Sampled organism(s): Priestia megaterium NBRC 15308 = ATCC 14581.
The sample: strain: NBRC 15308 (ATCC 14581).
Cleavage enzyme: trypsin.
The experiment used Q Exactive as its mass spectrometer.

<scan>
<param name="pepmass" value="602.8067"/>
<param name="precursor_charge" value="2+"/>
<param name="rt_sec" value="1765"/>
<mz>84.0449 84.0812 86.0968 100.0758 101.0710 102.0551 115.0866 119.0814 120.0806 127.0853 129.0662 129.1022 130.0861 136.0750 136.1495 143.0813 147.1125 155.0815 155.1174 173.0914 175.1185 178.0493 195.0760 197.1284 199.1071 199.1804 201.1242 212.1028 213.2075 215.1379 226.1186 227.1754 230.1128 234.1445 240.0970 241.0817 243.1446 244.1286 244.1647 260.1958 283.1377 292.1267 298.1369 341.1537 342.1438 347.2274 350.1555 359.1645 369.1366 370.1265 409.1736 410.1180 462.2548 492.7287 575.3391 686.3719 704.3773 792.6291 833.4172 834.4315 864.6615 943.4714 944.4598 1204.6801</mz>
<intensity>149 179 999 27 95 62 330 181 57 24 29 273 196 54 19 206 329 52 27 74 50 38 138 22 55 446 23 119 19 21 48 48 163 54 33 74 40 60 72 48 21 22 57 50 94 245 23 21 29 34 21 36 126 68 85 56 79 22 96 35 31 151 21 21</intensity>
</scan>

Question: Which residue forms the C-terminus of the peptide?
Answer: Lysine [K].

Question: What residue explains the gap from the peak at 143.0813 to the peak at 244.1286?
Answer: The residue matching the gap of 101.0473 is threonine (T), residue mass 101.0477.

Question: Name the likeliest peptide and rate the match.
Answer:
1. AATQEEIDSLK (near certain)

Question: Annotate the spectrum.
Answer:
E-H2O immonium: 84.0449
K-NH3 immonium: 84.0812
L/I immonium: 86.0968
Q immonium: 101.0710
E immonium: 102.0551
a2+: 115.0866
y1-H2O+: 129.1022
y1-NH3+: 130.0861
b2+: 143.0813
y1+: 147.1125
int. AT-H2O: 155.0815
int. AT: 173.0914
int. SL: 201.1242
int. TQ-H2O: 212.1028
b3-H2O+: 226.1186
int. TQ: 230.1128
b3+: 244.1286
y2+: 260.1958
y3+: 347.2274
y4+: 462.2548
y5+: 575.3391
y6-H2O+: 686.3719
y6+: 704.3773
y7+: 833.4172
y8-H2O+: 943.4714
y8-NH3+: 944.4598

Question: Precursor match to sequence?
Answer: We calculate m/z 602.8064, so the error is +0.5 ppm.